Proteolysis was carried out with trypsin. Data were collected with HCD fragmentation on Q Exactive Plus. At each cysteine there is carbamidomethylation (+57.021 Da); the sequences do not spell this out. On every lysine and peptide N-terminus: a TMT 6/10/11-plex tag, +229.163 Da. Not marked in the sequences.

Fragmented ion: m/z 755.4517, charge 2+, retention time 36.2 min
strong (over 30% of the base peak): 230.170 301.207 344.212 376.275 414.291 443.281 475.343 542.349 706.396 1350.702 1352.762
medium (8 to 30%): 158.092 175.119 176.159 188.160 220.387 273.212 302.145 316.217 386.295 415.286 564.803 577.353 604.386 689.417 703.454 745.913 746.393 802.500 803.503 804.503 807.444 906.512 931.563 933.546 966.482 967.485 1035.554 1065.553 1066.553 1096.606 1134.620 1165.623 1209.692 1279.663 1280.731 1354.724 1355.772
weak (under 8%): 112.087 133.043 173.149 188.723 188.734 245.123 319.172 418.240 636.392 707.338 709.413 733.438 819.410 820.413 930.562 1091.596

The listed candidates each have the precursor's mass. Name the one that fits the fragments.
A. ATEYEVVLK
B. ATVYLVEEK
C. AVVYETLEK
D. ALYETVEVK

Candidate D.

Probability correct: 99%
Fragment ions: 230.170 is intact tag | 273.212 is a1 | 301.207 is b1 | 376.275 is y1 | 386.295 is a2 | 414.291 is b2 | 475.343 is y2 | 577.353 is b3 | 604.386 is y3 | 703.454 is y4 | 706.396 is b4 | 804.503 is y5 | 807.444 is b5 | 906.512 is b6 | 933.546 is y6 | 1035.554 is b7 | 1096.606 is y7 | 1134.620 is b8 | 1209.692 is y8
Likely interfering peptide: NVVFIQCVGSR, charge 2, m/z 754.42; its peaks: 175.119 is y1 | 319.172 is y3 | 418.240 is y4 | 443.281 is b2 | 542.349 is b3 | 689.417 is b4 | 802.500 is b5 | 819.410 is y7 | 930.562 is b6 | 966.482 is y8 | 1065.553 is y9